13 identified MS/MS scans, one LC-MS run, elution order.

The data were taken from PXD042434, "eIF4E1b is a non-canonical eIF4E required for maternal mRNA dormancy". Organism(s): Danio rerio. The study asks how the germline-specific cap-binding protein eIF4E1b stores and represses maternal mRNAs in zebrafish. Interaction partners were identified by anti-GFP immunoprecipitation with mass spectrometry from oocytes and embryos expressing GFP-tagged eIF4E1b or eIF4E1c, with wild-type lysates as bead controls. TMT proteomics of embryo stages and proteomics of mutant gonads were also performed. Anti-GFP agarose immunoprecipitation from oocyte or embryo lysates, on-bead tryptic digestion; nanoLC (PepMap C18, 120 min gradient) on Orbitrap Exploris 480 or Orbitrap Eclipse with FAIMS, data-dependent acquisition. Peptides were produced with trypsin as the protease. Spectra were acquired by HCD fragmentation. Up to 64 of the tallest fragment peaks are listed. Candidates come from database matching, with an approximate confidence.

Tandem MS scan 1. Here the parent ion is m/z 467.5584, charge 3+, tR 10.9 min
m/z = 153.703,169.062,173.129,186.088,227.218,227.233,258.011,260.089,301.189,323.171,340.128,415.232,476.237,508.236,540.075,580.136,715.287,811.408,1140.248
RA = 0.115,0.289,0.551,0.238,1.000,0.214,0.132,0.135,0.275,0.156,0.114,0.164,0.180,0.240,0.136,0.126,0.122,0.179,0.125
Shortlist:
1. GQTVGM(+15.99)GTTHNPGK	0.90
Ion assignments:
b2-NH3	169.062
b2	186.088
y3	301.189
y4	415.232
y10-CH4SO++	476.237
y10++	508.236
y8	811.408

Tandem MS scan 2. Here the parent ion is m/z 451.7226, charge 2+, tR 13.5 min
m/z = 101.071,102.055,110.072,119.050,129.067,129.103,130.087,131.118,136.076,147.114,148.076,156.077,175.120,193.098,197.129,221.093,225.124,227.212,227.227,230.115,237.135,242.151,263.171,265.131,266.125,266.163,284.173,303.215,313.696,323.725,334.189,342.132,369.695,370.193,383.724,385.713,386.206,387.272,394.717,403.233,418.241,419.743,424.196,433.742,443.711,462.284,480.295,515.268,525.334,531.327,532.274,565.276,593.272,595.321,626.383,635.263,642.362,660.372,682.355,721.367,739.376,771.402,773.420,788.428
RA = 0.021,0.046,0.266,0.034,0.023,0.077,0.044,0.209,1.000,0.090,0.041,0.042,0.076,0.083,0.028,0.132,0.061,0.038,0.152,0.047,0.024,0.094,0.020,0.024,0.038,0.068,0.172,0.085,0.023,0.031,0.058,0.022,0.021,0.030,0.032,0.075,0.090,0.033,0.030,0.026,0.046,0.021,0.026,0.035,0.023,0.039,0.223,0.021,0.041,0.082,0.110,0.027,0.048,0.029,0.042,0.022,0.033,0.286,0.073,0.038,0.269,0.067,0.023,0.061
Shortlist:
1. YGSDPVHK	0.99
Ion assignments:
imm H	110.072
y1-H2O	129.103
y1-NH3	130.087
imm Y	136.076
y1	147.114
a2	193.098
int PV	197.129
b2	221.093
int VH	237.135
y2-H2O	266.163
y2	284.173
int PVH	334.189
y7++	370.193
y4-H2O	462.284
y4	480.295
y5	595.321
y6	682.355
y7-H2O	721.367
y7	739.376

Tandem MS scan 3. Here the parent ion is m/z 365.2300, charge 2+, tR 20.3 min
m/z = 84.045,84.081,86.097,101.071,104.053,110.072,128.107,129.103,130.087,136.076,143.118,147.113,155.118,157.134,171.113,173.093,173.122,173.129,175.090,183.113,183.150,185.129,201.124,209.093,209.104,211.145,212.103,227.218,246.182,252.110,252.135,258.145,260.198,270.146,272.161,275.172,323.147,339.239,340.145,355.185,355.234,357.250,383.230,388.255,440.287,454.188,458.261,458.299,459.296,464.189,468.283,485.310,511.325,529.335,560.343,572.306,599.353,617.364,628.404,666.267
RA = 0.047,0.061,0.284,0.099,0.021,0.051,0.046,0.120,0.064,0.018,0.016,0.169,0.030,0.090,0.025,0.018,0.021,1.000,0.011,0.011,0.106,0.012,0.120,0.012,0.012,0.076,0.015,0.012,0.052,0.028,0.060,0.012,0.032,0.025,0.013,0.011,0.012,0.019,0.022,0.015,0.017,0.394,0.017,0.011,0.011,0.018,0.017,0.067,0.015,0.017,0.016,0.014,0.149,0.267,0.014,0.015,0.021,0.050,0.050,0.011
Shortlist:
1. TVATPIK	0.99
Ion assignments:
imm K-NH3	84.081
imm L/I	86.097
y1-H2O	129.103
y1-NH3	130.087
y1	147.113
int AT	173.093
a2	173.129
b2-H2O	183.113
int PI-CO	183.150
b2	201.124
int PI	211.145
int ATP-H2O	252.135
y2	260.198
int ATP	270.146
b3	272.161
y3-H2O	339.239
y3	357.250
int ATPI	383.230
y4-H2O	440.287
y4	458.299
y5-H2O	511.325
y5	529.335
y6	628.404
Probably co-isolated: LGTALQK/2 at m/z 365.73, with b2 171.113, y2 275.172, y3 388.255, y4 459.296, y5 560.343, y6 617.364

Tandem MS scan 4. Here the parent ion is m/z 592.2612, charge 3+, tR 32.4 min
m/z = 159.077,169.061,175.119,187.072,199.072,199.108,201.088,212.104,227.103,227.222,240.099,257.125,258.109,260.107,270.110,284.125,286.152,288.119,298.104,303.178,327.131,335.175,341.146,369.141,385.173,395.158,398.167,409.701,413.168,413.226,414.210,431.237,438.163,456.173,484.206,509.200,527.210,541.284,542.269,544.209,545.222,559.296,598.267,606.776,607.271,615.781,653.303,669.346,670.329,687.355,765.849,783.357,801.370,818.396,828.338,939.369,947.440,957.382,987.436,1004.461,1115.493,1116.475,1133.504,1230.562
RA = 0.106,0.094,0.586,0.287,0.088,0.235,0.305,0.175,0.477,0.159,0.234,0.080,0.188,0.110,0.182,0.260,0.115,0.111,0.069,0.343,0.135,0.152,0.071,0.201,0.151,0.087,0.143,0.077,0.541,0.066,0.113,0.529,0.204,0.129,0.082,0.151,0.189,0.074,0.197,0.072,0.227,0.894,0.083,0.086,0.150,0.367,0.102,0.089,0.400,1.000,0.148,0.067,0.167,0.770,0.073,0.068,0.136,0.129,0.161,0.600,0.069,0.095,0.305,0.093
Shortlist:
1. EGAESAPEGEMQQQQR	0.99
Ion assignments:
a2	159.077
b2-H2O	169.061
y1	175.119
b2	187.072
int PE-CO	199.108
int AE	201.088
int PE	227.103
b3-H2O	240.099
int QQ	257.125
b3	258.109
int MQ	260.107
int AES-H2O	270.110
int PEG	284.125
y2-NH3	286.152
int AES	288.119
y2	303.178
b4-H2O	369.141
int ESAP	385.173
y6++	409.701
int PEGE	413.168
y3-H2O	413.226
y3-NH3	414.210
y3	431.237
b5-H2O	456.173
b6-H2O	527.210
y4-H2O	541.284
y4-NH3	542.269
int PEGEM	544.209
b6	545.222
y4	559.296
y10-H2O++	606.776
y10-NH3++	607.271
y10++	615.781
y5-NH3	670.329
y5	687.355
y6-NH3	801.370
y6	818.396
b9	828.338
b10-H2O	939.369
y7	947.440
b10	957.382
y8-NH3	987.436
y8	1004.461
y9-H2O	1115.493
y9-NH3	1116.475
y9	1133.504
y10	1230.562

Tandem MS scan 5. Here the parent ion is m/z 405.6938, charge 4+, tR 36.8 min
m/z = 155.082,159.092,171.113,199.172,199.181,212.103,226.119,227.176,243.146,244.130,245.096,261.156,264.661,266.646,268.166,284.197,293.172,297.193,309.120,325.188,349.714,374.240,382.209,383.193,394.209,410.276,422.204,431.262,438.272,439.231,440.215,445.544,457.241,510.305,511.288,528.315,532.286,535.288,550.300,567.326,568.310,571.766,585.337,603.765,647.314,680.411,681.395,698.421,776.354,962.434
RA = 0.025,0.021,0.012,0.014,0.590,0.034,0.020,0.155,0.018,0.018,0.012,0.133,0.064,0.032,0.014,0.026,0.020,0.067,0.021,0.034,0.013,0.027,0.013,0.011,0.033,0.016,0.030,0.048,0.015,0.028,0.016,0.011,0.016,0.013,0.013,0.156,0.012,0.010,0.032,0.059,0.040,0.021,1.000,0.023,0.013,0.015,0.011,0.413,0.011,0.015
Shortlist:
1. DGIKPM(+15.99)WEDDRNK	0.90
Ion assignments:
imm W	159.092
y2-H2O	243.146
y2-NH3	244.130
y2	261.156
y4++	266.646
y10+++	445.544
b5	511.288
y4	532.286
y9-CH4SO++	571.766
y9++	603.765
y5	647.314
y6	776.354
y7	962.434
Probably co-isolated: ILGPGLNK/2 at m/z 406.26, with b2 227.176, b3 284.197, y3 374.240, y4 431.262, b5 438.272, y5 528.315, y6 585.337, y7 698.421

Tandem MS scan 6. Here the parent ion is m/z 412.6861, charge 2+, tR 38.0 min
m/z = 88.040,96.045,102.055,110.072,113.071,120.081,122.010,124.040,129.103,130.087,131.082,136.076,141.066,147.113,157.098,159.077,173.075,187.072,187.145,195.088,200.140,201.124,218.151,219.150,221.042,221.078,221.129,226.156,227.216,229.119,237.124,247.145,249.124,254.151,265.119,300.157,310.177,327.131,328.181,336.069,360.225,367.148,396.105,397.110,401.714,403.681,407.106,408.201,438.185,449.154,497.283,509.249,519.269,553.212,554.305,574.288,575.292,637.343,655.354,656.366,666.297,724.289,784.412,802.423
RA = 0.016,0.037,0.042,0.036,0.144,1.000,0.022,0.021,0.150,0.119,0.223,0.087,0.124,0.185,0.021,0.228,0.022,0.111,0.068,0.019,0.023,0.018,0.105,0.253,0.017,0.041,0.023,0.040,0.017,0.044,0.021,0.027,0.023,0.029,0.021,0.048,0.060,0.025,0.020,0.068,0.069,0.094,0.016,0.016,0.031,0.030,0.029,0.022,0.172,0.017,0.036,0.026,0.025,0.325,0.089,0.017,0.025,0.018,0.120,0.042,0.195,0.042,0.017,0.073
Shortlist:
1. GTLDAC[+45.9877]AK	0.90
Ion assignments:
imm D	88.040
y1-H2O	129.103
y1-NH3	130.087
a2	131.082
b2-H2O	141.066
y1	147.113
b2	159.077
y2-H2O	200.140
y2-NH3	201.124
y2	218.151
b3-H2O	254.151
int LDA	300.157
int DAC[+45.9877]	336.069
y3	367.148
precursor-H2O++	403.681
int DAC[+45.9877]A	407.106
y4	438.185
int LDAC[+45.9877]	449.154
y5	553.212
y6	666.297
Probably co-isolated: FVGEFTGHGGVK/3 at m/z 412.21, with b2 247.145, y4 360.225, y5 497.283, y6 554.305, y7 655.354, y8 802.423

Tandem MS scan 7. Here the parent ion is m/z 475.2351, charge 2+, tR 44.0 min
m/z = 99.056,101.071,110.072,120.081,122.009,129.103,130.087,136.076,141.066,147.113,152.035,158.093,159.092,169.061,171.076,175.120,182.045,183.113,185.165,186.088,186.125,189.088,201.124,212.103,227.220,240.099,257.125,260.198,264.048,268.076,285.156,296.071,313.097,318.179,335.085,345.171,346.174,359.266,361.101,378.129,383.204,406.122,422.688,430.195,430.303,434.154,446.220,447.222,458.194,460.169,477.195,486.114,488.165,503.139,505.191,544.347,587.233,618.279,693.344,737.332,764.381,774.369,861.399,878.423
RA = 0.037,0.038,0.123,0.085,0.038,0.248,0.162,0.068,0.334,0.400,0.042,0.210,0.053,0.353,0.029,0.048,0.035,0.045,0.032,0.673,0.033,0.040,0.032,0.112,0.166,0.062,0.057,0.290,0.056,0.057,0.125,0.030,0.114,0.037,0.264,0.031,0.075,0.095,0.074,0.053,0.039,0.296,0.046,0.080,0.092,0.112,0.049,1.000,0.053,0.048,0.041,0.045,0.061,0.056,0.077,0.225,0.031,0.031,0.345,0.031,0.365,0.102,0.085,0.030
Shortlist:
1. ANAC[+45.9877]NAVIK	0.90
Ion assignments:
y1-H2O	129.103
y1-NH3	130.087
y1	147.113
a2	158.093
b2-NH3	169.061
b2	186.088
b3-NH3	240.099
b3	257.125
y2	260.198
int C[+45.9877]N	264.048
int NAV	285.156
int NAC[+45.9877]	335.085
y3	359.266
a4	378.129
b4	406.122
y4	430.303
int C[+45.9877]NAV	434.154
b5-NH3	503.139
y5	544.347
y6	693.344
y7	764.381
y8-NH3	861.399
y8	878.423

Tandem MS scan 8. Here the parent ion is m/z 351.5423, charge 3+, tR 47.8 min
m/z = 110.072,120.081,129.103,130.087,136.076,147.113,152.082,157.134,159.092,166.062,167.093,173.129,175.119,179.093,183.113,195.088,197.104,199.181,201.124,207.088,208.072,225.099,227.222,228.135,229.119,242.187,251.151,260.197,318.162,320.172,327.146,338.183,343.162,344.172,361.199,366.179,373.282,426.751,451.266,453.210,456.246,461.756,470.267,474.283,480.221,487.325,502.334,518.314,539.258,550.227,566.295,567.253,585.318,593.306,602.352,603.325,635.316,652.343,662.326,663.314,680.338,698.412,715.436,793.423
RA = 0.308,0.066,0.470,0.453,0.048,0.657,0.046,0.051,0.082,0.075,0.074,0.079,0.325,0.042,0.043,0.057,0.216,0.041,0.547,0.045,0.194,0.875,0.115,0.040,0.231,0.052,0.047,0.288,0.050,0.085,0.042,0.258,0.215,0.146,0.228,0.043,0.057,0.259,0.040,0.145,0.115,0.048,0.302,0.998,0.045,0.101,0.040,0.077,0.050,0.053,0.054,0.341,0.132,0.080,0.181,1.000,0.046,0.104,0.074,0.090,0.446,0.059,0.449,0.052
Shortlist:
1. ISHLDNLLK	0.99
Ion assignments:
imm H	110.072
y1-H2O	129.103
y1-NH3	130.087
y1	147.113
a2	173.129
b2-H2O	183.113
int SH-CO	197.104
b2	201.124
int SH-H2O	207.088
int SH	225.099
int NL	228.135
int LD	229.119
y2-H2O	242.187
int HL	251.151
y2	260.197
b3-H2O	320.172
b3	338.183
int LDN	343.162
int HLD	366.179
y3	373.282
y7++	426.751
b4	451.266
int SHLD	453.210
int LDNL	456.246
y8-NH3++	461.756
y8++	470.267
int HLDN	480.221
y4	487.325
b5	566.295
y5	602.352
a6	652.343
b6-H2O	662.326
b6-NH3	663.314
b6	680.338
y6-NH3	698.412
y6	715.436
b7	793.423

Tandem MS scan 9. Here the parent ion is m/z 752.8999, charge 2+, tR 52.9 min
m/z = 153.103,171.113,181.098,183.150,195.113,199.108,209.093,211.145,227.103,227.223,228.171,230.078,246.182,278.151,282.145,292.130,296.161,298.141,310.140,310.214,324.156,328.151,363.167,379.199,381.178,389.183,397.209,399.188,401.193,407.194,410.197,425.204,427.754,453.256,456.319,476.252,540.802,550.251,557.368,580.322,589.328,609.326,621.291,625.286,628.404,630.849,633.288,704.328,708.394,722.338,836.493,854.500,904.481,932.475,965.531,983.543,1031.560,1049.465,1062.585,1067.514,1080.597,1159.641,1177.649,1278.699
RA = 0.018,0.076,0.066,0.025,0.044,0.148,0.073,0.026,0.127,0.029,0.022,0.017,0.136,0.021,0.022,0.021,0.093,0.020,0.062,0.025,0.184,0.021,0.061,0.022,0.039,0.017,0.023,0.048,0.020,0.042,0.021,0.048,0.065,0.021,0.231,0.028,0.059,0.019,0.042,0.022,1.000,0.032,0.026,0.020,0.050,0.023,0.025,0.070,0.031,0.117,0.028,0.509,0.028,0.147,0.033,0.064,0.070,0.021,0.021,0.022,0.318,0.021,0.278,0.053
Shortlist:
1. EPTPPEPEATPIVK	0.99
Ion assignments:
int PI-CO	183.150
int PP	195.113
a2	199.108
b2-H2O	209.093
int PI	211.145
b2	227.103
y2-H2O	228.171
y2	246.182
int PTP-H2O	278.151
int PTP	296.161
int PEA	298.141
b3-H2O	310.140
int PIV	310.214
int PPE	324.156
b3	328.151
a4	397.209
int PEAT	399.188
b4-H2O	407.194
b4	425.204
y8++	427.754
y4	456.319
y10++	540.802
int PPEPE	550.251
y5	557.368
y11-H2O++	580.322
y11++	589.328
int PEATPI	609.326
int PPEPEA	621.291
int PEPEAT	625.286
y6	628.404
y12-H2O++	630.849
b6-H2O	633.288
y8-H2O	836.493
y8	854.500
y9-H2O	965.531
y9	983.543
y10-H2O	1062.585
y10	1080.597
y11-H2O	1159.641
y11	1177.649
y12	1278.699

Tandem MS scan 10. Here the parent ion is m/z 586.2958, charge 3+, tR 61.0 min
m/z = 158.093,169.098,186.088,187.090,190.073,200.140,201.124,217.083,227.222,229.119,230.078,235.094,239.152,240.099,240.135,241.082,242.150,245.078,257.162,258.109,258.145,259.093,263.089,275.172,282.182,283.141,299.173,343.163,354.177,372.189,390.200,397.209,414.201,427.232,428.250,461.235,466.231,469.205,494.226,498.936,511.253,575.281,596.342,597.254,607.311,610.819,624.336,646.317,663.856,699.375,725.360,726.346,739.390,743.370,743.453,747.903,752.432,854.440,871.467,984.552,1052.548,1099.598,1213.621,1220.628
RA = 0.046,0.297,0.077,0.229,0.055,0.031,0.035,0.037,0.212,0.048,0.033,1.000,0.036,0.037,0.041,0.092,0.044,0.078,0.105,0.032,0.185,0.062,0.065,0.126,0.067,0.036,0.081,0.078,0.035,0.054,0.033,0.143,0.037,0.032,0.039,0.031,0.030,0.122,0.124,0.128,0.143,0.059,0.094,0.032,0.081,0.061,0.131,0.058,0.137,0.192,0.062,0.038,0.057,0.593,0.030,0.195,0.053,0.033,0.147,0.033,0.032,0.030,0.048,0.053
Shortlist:
1. C[+45.9877]IPALDNIKPANADQK	0.90
Ion assignments:
int AN-CO	158.093
int PA	169.098
int AN	186.088
y3-NH3++	187.090
int LD-CO	201.124
int LD	229.119
int DN	230.078
a2	235.094
b2-H2O	245.078
y2-H2O	257.162
y2-NH3	258.145
b2	263.089
y2	275.172
int IPA	282.182
int PAN	283.141
int LDN	343.163
int PANA	354.177
y7++	372.189
y3	390.200
int PALD	397.209
int ALDN	414.201
y8-H2O++	427.232
y4	461.235
int PANAD	469.205
y14+++	498.936
int PALDN	511.253
y5	575.281
y11++	607.311
int PALDNI	624.336
y6	646.317
y12++	663.856
y13++	699.375
y7-H2O	725.360
y7-NH3	726.346
y14-NH3++	739.390
y7	743.370
y14++	747.903
y8-NH3	854.440
y8	871.467
y9	984.552
y11	1213.621

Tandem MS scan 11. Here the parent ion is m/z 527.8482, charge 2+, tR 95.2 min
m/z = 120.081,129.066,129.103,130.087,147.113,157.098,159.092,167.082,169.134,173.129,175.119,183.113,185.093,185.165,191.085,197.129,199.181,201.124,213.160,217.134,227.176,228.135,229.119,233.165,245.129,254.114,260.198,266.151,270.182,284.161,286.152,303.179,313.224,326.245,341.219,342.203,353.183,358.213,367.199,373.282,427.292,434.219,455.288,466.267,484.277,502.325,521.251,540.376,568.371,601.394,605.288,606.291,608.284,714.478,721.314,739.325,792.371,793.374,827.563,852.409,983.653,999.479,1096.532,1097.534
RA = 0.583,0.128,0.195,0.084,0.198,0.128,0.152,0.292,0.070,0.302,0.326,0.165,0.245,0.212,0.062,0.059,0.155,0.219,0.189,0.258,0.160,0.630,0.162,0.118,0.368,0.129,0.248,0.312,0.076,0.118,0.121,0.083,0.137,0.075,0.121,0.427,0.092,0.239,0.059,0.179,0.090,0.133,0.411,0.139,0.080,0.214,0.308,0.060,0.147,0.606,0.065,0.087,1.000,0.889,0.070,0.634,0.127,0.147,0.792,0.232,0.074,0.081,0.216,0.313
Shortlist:
1. AGVLLVEILK	0.99
Ion assignments:
b2	129.066
y1-H2O	129.103
y1-NH3	130.087
y1	147.113
b3	228.135
y2	260.198
int GVL	270.182
a4	313.224
int VLL	326.245
b4	341.219
int LVE	342.203
y3	373.282
int LLVE	455.288
y4	502.325
y5	601.394
y6	714.478
y7	827.563
y9	983.653
Probably co-isolated: ISPSVPFLMSSMQR/3 at m/z 527.27, with y1 175.119, b2 201.124, y2 303.179, y3 434.219, b5 484.277, y4 521.251, y5 608.284, y6 739.325, y7 852.409, y8 999.479, y9 1096.532

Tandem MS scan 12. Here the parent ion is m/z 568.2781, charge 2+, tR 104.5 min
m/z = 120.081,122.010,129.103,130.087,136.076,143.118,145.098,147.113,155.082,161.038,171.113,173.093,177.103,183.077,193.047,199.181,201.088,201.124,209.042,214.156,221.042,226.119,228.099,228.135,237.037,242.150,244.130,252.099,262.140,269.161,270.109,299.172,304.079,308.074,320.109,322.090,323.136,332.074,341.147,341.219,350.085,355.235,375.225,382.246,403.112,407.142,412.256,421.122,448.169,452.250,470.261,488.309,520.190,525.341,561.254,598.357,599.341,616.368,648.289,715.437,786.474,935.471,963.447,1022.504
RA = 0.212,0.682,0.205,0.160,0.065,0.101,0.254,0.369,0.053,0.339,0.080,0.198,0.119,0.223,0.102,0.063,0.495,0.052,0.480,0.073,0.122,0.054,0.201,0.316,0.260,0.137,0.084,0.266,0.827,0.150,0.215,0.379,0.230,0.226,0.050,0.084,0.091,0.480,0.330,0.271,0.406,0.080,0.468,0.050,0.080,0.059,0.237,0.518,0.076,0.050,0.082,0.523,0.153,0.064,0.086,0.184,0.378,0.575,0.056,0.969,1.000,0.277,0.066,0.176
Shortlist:
1. [+42.0106]-ASC[+45.9877]AVQLIDK	0.90
Ion assignments:
y1-H2O	129.103
y1-NH3	130.087
int AV-CO	143.118
y1	147.113
int AV	171.113
a2	173.093
b2-H2O	183.077
int C[+45.9877]A-CO	193.047
b2	201.088
int SC[+45.9877]-CO	209.042
int QL-CO	214.156
int C[+45.9877]A	221.042
int VQ	228.135
int SC[+45.9877]	237.037
int QL	242.150
y2-H2O	244.130
y2	262.140
int AVQ	299.172
int SC[+45.9877]A	308.074
int C[+45.9877]AV	320.109
a3	322.090
b3-H2O	332.074
int VQL	341.219
b3	350.085
int QLI	355.235
y3	375.225
b4-H2O	403.112
int SC[+45.9877]AV	407.142
int AVQL	412.256
b4	421.122
int C[+45.9877]AVQ	448.169
int QLID	470.261
y4	488.309
b5	520.190
y5-H2O	598.357
y5-NH3	599.341
y5	616.368
y6	715.437
y7	786.474
y8	935.471
y9	1022.504

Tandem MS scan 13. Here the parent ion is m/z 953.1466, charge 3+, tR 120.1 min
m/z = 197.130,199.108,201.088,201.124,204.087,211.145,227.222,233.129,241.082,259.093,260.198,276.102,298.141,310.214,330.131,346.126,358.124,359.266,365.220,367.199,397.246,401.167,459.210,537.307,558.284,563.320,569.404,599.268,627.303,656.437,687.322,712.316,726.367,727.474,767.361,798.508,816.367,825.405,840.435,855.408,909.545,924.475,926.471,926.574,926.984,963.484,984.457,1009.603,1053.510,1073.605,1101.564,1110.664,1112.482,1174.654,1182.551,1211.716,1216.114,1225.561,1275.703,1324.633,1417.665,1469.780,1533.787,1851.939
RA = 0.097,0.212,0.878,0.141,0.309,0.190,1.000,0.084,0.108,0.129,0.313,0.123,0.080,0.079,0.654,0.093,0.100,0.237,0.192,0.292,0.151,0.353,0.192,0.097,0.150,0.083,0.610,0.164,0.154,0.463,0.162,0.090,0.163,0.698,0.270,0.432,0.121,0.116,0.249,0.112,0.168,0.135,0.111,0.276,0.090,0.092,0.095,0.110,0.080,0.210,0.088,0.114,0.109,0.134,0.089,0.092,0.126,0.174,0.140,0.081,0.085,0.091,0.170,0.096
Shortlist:
1. AEEAPTPAPVC[+45.9877]LVEETTM[+15.9949]QAASPIVLK	0.90
Ion assignments:
int PV	197.130
int PT	199.108
b2	201.088
int PI	211.145
int EE-H2O	241.082
int EE	259.093
y2	260.198
int M[+15.9949]Q	276.102
int EAP	298.141
int PIV	310.214
b3	330.131
int PVC[+45.9877]	346.126
y3	359.266
int PAPV	365.220
int APTP	367.199
int SPIV	397.246
b4	401.167
int PVC[+45.9877]L	459.210
y10++	537.307
int PVC[+45.9877]LV	558.284
int PTPAPV	563.320
y5	569.404
b6	599.268
int PAPVC[+45.9877]L	627.303
y6	656.437
int PVC[+45.9877]LVE	687.322
y7	727.474
b8	767.361
y8	798.508
y9-NH3	909.545
y9	926.574
b10	963.484
y10-CH4SO	1009.603
y10	1073.605
b11	1112.482
y11	1174.654
b12	1225.561
y12	1275.703
b13	1324.633
y14	1533.787